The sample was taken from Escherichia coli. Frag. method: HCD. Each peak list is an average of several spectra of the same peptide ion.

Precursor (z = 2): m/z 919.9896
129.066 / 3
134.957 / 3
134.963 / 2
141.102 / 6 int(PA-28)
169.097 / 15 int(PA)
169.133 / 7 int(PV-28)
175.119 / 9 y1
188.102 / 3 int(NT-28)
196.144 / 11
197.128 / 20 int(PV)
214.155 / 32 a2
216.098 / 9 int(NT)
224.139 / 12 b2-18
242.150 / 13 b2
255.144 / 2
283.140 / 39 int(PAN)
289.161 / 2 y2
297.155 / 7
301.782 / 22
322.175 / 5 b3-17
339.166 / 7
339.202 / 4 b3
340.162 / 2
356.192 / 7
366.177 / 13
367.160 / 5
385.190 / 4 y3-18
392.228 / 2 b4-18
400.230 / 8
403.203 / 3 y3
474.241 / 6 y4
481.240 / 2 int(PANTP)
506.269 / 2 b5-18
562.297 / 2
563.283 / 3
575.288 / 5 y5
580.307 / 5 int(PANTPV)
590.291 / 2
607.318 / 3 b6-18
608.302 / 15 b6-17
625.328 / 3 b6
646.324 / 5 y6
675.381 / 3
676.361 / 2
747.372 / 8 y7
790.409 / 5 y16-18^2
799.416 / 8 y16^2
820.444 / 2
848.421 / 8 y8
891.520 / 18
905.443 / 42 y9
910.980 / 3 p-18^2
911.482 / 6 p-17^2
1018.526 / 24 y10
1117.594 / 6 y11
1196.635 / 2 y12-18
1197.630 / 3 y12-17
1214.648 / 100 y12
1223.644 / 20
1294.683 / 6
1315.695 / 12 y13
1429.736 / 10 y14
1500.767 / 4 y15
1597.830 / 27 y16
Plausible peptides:
#1 QLPANTPVLGTTATANNR [0.99]
Modified residues: none
Chemical formula: C77H131N25O27
Intensity explained: 77%
Bonds covered: 16 of 17